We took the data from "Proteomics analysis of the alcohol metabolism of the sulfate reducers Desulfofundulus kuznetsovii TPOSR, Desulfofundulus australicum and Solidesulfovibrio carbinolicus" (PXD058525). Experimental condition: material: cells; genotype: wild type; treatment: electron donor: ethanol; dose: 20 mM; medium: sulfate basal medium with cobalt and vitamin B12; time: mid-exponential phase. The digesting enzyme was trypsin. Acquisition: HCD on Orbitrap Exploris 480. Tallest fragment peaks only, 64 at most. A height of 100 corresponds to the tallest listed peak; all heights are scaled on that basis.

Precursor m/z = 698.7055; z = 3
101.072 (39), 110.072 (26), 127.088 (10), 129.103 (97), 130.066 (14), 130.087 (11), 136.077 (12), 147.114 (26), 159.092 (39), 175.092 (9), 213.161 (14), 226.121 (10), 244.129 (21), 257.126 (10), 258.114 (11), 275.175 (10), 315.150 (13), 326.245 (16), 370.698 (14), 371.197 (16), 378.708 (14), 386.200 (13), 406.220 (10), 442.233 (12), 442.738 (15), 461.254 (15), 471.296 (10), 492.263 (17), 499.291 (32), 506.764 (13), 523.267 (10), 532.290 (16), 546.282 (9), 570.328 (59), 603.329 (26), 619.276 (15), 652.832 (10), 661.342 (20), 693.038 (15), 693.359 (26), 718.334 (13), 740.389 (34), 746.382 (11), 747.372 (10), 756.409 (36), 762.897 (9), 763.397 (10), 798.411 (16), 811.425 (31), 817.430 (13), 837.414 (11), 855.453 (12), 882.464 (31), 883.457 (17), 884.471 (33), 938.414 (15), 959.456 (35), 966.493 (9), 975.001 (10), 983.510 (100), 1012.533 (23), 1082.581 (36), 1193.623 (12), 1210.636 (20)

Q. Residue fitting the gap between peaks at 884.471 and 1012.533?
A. A difference of 128.062 is observed; it matches glutamine (Q), residue mass 128.059.

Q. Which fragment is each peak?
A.
ion	m/z
y1 +K	147.114
y2 +Q	275.175
y3 +W	461.254
y4 +A	532.290
y5 +A	603.329
y6 +H	740.389
y6++	370.698
y7 +A	811.425
y7++	406.220
y8 +A	882.464
y9 +T	983.510
y9++	492.263
y10 +V	1082.581
y11 +Q	1210.636
y13++ +WQ	762.897
y14++ +A	798.411
b2 +KD	244.129
b4 +AA	386.200
b5 +L	499.291
b6 +A	570.328
b7 +W	756.409
b7++	378.708
b8 +Q	884.471
b8++	442.738
b9 +Q	1012.533
b9++	506.764
b16++	817.430
y1-H2O	129.103
y1-NH3	130.087
y9-NH3	966.493
y11-NH3	1193.623
y12-NH3++	661.342
y18-NH3++	975.001
b2-H2O	226.121
a5	471.296
precursor-NH3+++	693.038
internal QQ	257.126
internal DAAL	371.197
imm Q	101.072
imm H	110.072
imm W	159.092
y13++ isotope	763.397

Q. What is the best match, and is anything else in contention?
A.
* KDAALAWQQVTAAHAAWQK | confident